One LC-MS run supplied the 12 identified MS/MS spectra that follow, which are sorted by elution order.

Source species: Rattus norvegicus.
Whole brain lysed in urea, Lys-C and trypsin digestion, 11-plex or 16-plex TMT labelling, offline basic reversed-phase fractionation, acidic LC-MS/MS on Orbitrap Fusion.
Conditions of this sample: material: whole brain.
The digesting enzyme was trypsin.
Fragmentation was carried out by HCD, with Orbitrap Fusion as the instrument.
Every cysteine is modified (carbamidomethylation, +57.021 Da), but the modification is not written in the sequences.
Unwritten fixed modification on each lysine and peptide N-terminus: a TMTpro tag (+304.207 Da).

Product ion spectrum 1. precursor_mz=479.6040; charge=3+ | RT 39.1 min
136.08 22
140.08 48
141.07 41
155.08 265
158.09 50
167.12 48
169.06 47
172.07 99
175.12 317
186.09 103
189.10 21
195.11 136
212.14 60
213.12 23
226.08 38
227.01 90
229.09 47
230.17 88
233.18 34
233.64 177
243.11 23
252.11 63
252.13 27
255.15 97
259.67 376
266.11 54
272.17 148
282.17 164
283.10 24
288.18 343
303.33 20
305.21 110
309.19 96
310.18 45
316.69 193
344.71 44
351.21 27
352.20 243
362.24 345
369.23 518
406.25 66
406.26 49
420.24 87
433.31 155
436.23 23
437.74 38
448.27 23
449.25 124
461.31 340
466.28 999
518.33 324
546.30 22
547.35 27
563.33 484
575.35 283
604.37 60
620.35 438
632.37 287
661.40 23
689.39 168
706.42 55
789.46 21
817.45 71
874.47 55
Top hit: GVGGGGQGPPPPR (confidence 99%)
Mods: only the fixed ones | Formula: C56[13C]7H102N18[15N]2O18 | Intensity explained: 77% | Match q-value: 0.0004
What each peak is: 155.08 (internal GP), 158.09 (y(1)-NH3), 167.12 (internal PP-CO), 172.07 (internal GGG), 175.12 (y(1)), 186.09 (internal GQ), 195.11 (internal PP), 229.09 (internal GGGG), 233.64 (y(4)^2), 243.11 (internal GGQ), 252.13 (internal GPP), 255.15 (y(2)-NH3), 272.17 (y(2)), 282.17 (y(5)^2), 305.21 (tag ion), 351.21 (y(3)-H2O), 352.20 (y(3)-NH3), 362.24 (b(1)), 369.23 (y(3)), 433.31 (a(2)), 448.27 (y(4)-H2O), 449.25 (y(4)-NH3), 461.31 (b(2)), 466.28 (y(4)), 518.33 (b(3)), 546.30 (y(5)-NH3), 547.35 (a(4)), 563.33 (y(5)), 575.35 (b(4)), 604.37 (a(5)), 620.35 (y(6)), 632.37 (b(5)), 661.40 (a(6)), 689.39 (b(6)), 789.46 (a(7)), 817.45 (b(7)), 874.47 (b(8))

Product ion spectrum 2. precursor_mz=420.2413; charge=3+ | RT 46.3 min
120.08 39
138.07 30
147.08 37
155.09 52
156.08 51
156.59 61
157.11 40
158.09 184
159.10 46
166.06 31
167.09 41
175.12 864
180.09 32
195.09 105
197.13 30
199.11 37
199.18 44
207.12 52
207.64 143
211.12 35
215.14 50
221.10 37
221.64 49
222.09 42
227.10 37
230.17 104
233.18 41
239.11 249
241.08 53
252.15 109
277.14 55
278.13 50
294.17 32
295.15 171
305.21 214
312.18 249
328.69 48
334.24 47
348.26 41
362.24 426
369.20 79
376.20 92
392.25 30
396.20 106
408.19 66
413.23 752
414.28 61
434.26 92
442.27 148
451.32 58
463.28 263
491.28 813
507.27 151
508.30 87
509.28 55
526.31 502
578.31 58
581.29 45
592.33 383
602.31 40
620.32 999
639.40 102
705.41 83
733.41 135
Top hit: GEELLTHR (confidence 99%)
Mods: only the fixed ones | Formula: C48[13C]7H92N14[15N]2O17 | Intensity explained: 76% | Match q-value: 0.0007
What each peak is: 156.59 (y(2)^2), 157.11 (y(1)-H2O), 158.09 (y(1)-NH3), 175.12 (y(1)), 197.13 (internal LT-H2O), 207.12 (y(3)^2), 211.12 (internal TH-CO), 215.14 (internal LT), 221.10 (internal TH-H2O), 239.11 (internal TH), 294.17 (y(2)-H2O), 295.15 (y(2)-NH3), 305.21 (tag ion), 312.18 (y(2)), 334.24 (a(1)), 362.24 (b(1)), 396.20 (y(3)-NH3), 413.23 (y(3)), 463.28 (a(2)), 491.28 (b(2)), 508.30 (y(4)-H2O), 509.28 (y(4)-NH3), 526.31 (y(4)), 592.33 (a(3)), 602.31 (b(3)-H2O), 620.32 (b(3)), 639.40 (y(5)), 705.41 (a(4)), 733.41 (b(4))

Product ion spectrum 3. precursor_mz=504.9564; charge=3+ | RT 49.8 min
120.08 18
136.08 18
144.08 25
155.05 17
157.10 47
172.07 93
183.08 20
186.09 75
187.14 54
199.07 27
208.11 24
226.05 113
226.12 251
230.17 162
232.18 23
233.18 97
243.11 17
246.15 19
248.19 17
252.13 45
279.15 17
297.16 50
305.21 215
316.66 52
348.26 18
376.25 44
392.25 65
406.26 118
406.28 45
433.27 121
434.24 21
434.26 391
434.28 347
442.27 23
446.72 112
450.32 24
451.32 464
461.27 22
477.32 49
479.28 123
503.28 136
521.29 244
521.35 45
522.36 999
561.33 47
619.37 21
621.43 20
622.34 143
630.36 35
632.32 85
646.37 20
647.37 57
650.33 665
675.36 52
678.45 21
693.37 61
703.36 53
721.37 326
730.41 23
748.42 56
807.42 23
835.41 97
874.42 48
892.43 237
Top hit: ESEANGVAK (confidence 99%)
Mods: only the fixed ones | Formula: C52[13C]14H111N13[15N]4O22 | Intensity explained: 66% | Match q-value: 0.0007
What each peak is: 144.08 (internal NG-CO), 157.10 (internal GV), 172.07 (internal NG), 186.09 (internal AN), 243.11 (internal ANG), 305.21 (tag ion), 406.26 (a(1)), 434.26 (b(1)), 451.32 (y(1)), 503.28 (b(2)-H2O), 521.29 (b(2)), 522.36 (y(2)), 621.43 (y(3)), 622.34 (a(3)), 632.32 (b(3)-H2O), 650.33 (b(3)), 678.45 (y(4)), 693.37 (a(4)), 703.36 (b(4)-H2O), 721.37 (b(4)), 807.42 (a(5)), 835.41 (b(5)), 874.42 (b(6)-H2O), 892.43 (b(6))

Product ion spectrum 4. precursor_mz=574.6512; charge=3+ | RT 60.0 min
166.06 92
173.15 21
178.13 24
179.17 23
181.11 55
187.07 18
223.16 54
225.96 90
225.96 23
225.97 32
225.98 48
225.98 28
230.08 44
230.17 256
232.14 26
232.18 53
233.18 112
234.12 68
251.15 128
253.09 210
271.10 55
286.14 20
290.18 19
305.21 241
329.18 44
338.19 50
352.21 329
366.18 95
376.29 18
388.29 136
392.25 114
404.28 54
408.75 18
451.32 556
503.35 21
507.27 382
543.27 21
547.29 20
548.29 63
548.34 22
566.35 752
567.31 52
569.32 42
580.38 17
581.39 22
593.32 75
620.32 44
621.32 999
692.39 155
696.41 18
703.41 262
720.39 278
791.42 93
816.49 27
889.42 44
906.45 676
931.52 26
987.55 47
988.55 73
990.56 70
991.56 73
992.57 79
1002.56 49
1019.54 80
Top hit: VGSDAGDISQLLSR (confidence 90%)
Mods: only the fixed ones | Formula: C66[13C]7H125N19[15N]2O26 | Intensity explained: 26% | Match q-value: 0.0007
What each peak is: 286.14 (internal GDI), 305.21 (tag ion), 329.18 (internal ISQ), 352.21 (y(6)^2), 376.29 (a(1)), 404.28 (b(1)), 408.75 (y(7)^2), 548.34 (b(3)), 703.41 (y(6)), 791.42 (b(6)), 816.49 (y(7)), 906.45 (b(7)), 931.52 (y(8)), 988.55 (y(9)), 1019.54 (b(8))

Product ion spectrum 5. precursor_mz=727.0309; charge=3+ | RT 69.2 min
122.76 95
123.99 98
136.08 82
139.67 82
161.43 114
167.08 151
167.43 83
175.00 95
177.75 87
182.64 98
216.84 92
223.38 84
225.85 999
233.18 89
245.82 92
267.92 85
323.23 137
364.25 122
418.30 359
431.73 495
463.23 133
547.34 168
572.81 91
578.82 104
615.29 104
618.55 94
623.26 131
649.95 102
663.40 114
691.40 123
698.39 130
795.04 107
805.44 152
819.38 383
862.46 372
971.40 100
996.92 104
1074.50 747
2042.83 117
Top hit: IEGSNGAATPSAPVCGSGSR (confidence 90%)
Mods: only the fixed ones | Formula: C82[13C]7H148N26[15N]2O33S | Intensity explained: 40% | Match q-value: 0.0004
What each peak is: 418.30 (b(1)), 463.23 (y(5)), 547.34 (b(2)), 615.29 (y(13)-NH3^2), 623.26 (y(6)), 663.40 (a(4)), 691.40 (b(4)), 805.44 (b(5)), 819.38 (y(8)), 862.46 (b(6)), 1074.50 (y(11))

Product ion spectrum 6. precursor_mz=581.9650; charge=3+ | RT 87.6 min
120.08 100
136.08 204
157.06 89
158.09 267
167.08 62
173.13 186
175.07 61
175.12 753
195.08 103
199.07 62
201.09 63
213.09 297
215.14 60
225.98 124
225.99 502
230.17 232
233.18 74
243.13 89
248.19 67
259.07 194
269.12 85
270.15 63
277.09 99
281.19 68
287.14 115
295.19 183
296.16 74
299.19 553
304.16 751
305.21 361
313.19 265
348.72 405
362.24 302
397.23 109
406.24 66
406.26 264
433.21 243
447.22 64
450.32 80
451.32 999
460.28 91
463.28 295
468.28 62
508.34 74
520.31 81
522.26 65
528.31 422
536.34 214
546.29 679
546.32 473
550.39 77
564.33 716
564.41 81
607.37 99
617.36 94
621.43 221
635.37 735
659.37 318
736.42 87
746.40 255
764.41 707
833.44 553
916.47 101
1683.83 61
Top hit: TGTAEM(ox)SSILEER (confidence 99%)
Mods: oxidation on M6 | Formula: C65[13C]7H123N17[15N]2O28S | Intensity explained: 57% | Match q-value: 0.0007
What each peak is: 157.06 (internal SS-H2O), 158.09 (y(1)-NH3), 175.07 (internal SS), 175.12 (y(1)), 201.09 (internal AE), 215.14 (internal LE-CO), 243.13 (internal LE), 259.07 (internal EM(ox)-H2O), 277.09 (internal EM(ox)), 287.14 (y(2)-NH3), 304.16 (y(2)), 305.21 (tag ion), 406.26 (b(1)), 433.21 (y(3)), 463.28 (b(2)), 536.34 (a(3)), 546.29 (y(4)), 546.32 (b(3)-H2O), 564.33 (b(3)), 607.37 (a(4)), 617.36 (b(4)-H2O), 635.37 (b(4)), 659.37 (y(5)), 736.42 (a(5)), 746.40 (y(6)), 764.41 (b(5)), 833.44 (y(7)), 916.47 (y(8)-CH4SO)

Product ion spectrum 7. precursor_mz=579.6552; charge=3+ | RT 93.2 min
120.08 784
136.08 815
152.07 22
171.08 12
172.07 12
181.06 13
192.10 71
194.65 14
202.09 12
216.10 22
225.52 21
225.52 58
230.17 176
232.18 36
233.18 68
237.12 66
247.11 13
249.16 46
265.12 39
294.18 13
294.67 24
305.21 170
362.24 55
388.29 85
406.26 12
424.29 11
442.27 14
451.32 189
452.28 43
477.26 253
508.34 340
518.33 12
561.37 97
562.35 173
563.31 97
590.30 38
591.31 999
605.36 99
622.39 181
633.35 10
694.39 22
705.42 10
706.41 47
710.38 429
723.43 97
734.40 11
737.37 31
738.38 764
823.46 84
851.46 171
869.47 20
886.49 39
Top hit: GDNFLYTNGK (confidence 99%)
Mods: only the fixed ones | Formula: C66[13C]14H123N15[15N]4O23 | Intensity explained: 83% | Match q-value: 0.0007
What each peak is: 120.08 (F immonium), 136.08 (Y immonium), 172.07 (internal NG), 216.10 (internal TN), 237.12 (internal YT-CO), 247.11 (internal YT-H2O), 265.12 (internal YT), 305.21 (tag ion), 362.24 (b(1)), 451.32 (y(1)), 477.26 (b(2)), 508.34 (y(2)), 563.31 (a(3)), 591.31 (b(3)), 605.36 (y(3)-NH3), 622.39 (y(3)), 705.42 (y(4)-H2O), 706.41 (y(4)-NH3), 710.38 (a(4)), 723.43 (y(4)), 738.38 (b(4)), 823.46 (a(5)), 851.46 (b(5)), 869.47 (y(5)-NH3), 886.49 (y(5))

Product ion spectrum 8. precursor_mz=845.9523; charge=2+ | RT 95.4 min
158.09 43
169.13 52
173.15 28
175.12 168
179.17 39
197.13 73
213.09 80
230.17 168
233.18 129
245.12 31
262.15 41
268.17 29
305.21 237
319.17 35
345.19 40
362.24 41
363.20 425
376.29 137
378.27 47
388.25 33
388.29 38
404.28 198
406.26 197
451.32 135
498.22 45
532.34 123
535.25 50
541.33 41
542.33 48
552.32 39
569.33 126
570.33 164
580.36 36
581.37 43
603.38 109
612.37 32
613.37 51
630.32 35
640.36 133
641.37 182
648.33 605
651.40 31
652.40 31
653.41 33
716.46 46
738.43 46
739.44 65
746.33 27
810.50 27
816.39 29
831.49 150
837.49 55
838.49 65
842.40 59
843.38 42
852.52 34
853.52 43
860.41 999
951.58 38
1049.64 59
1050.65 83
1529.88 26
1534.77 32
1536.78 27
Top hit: VQALDPDIGDTSR (confidence 99%)
Mods: only the fixed ones | Formula: C65[13C]7H120N18[15N]2O26 | Intensity explained: 58% | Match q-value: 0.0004
What each peak is: 158.09 (y(1)-NH3), 175.12 (y(1)), 213.09 (internal DP), 245.12 (y(2)-NH3), 262.15 (y(2)), 305.21 (tag ion), 345.19 (y(3)-H2O), 363.20 (y(3)), 376.29 (a(1)), 404.28 (b(1)), 498.22 (internal PDIGD), 532.34 (b(2)), 535.25 (y(5)), 603.38 (b(3)), 630.32 (y(6)-H2O), 648.33 (y(6)), 716.46 (b(4)), 746.33 (y(7)-NH3), 831.49 (b(5)), 842.40 (y(8)-H2O), 843.38 (y(8)-NH3), 860.41 (y(8))

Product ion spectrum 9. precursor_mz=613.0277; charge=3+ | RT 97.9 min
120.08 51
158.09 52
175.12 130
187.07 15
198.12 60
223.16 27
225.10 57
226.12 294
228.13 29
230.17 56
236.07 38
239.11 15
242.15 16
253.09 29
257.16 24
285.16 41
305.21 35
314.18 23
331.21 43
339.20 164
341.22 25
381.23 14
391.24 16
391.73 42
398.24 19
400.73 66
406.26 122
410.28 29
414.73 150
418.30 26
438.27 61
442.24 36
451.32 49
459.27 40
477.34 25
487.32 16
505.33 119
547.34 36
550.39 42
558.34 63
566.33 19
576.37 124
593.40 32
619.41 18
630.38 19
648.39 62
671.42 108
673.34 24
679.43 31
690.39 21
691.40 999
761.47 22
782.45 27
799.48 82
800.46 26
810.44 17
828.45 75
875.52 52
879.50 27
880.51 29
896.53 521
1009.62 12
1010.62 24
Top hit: TVADHIPQLVQGVR (confidence 99%)
Mods: only the fixed ones | Formula: C75[13C]7H138N22[15N]2O23 | Intensity explained: 83% | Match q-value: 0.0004
What each peak is: 158.09 (y(1)-NH3), 175.12 (y(1)), 187.07 (internal AD), 198.12 (internal PQ-CO), 225.10 (internal DH-CO), 226.12 (internal PQ), 228.13 (internal VQ), 242.15 (internal QL), 253.09 (internal DH), 257.16 (y(2)-NH3), 285.16 (internal VQG), 305.21 (tag ion), 314.18 (y(3)-NH3), 331.21 (y(3)), 339.20 (internal IPQ), 341.22 (internal QLV), 391.73 (y(7)-NH3^2), 398.24 (internal LVQG), 406.26 (b(1)), 414.73 (b(5)^2), 438.27 (internal PQLV), 442.24 (y(4)-NH3), 459.27 (y(4)), 477.34 (a(2)), 487.32 (b(2)-H2O), 505.33 (b(2)), 558.34 (y(5)), 566.33 (internal PQLVQ), 576.37 (b(3)), 671.42 (y(6)), 691.40 (b(4)), 782.45 (b(12)^2), 799.48 (y(7)), 800.46 (a(5)), 810.44 (b(5)-H2O), 828.45 (b(5)), 879.50 (y(8)-NH3), 880.51 (y(8)-NH3+i), 896.53 (y(8)), 1009.62 (y(9))

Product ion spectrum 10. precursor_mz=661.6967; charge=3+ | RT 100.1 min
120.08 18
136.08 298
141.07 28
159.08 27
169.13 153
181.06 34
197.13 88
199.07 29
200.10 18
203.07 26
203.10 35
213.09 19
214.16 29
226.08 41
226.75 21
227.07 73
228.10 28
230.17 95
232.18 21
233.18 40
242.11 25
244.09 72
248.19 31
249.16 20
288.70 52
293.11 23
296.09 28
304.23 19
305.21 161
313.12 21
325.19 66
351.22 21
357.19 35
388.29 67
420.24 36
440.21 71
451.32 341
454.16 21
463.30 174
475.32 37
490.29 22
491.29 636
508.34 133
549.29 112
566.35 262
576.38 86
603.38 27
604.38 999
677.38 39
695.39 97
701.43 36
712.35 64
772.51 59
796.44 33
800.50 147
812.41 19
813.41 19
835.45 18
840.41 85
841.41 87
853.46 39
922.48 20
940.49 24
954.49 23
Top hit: WLPVQDSGTEDK (confidence 99%)
Mods: only the fixed ones | Formula: C76[13C]14H141N17[15N]4O28 | Intensity explained: 67% | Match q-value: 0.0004
What each peak is: 141.07 (internal GT-H2O), 159.08 (internal GT), 169.13 (internal PV-CO), 197.13 (internal PV), 203.07 (internal DS), 244.09 (internal QD), 305.21 (tag ion), 325.19 (internal PVQ), 440.21 (internal PVQD), 451.32 (y(1)), 463.30 (a(1)), 491.29 (b(1)), 566.35 (y(2)), 576.38 (a(2)), 604.38 (b(2)), 677.38 (y(3)-H2O), 695.39 (y(3)), 701.43 (b(3)), 772.51 (a(4)), 796.44 (y(4)), 800.50 (b(4)), 835.45 (y(5)-H2O), 853.46 (y(5)), 922.48 (y(6)-H2O), 940.49 (y(6))

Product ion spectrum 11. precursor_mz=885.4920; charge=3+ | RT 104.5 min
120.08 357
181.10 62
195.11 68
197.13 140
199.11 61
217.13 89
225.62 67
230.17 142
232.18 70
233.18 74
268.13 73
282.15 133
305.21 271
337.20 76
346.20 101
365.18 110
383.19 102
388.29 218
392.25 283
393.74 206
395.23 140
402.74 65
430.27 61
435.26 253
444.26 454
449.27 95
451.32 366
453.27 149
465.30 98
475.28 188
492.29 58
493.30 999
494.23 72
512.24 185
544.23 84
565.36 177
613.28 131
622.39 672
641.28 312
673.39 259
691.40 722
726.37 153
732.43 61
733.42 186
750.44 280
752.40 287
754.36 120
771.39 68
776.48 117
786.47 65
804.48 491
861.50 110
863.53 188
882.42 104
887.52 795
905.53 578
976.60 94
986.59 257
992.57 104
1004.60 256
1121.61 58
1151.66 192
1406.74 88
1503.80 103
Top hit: STPTLTVFPPSTEELQGNK (confidence 99%)
Mods: only the fixed ones | Formula: C106[13C]14H194N24[15N]4O38 | Intensity explained: 74% | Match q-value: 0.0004
What each peak is: 120.08 (F immonium), 181.10 (internal TP-H2O), 195.11 (internal PP), 199.11 (internal TP), 282.15 (internal PPS), 305.21 (tag ion), 383.19 (internal PPST), 392.25 (b(1)), 451.32 (y(1)), 465.30 (a(2)), 475.28 (b(2)-H2O), 493.30 (b(2)), 512.24 (internal PPSTE), 544.23 (internal PSTEE), 565.36 (y(2)), 622.39 (y(3)), 641.28 (internal PPSTEE), 673.39 (b(4)-H2O), 691.40 (b(4)), 732.43 (y(4)-H2O), 733.42 (y(4)-NH3), 750.44 (y(4)), 752.40 (y(11)^2), 776.48 (a(5)), 786.47 (b(5)-H2O), 804.48 (b(5)), 863.53 (y(5)), 887.52 (b(6)-H2O), 905.53 (b(6)), 976.60 (a(7)), 986.59 (b(7)-H2O), 992.57 (y(6)), 1004.60 (b(7)), 1121.61 (y(7)), 1151.66 (b(8)), 1406.74 (y(10)), 1503.80 (y(11))

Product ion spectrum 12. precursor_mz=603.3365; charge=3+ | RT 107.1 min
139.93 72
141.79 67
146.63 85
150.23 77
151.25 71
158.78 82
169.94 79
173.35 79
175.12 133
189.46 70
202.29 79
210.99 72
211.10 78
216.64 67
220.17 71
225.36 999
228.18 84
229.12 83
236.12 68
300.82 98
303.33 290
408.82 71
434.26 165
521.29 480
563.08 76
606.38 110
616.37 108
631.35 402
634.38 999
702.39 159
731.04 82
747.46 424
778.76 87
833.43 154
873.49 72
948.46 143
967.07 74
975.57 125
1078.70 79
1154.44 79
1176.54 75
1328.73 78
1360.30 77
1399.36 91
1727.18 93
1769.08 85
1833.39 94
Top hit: ESLLLDMASLQQR (confidence 99%)
Mods: only the fixed ones | Formula: C71[13C]7H135N19[15N]2O25S | Intensity explained: 48% | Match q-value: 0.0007
What each peak is: 175.12 (y(1)), 229.12 (internal LD), 434.26 (b(1)), 521.29 (b(2)), 606.38 (a(3)), 616.37 (b(3)-H2O), 631.35 (y(5)), 634.38 (b(3)), 702.39 (y(6)), 747.46 (b(4)), 833.43 (y(7)), 948.46 (y(8)), 975.57 (b(6))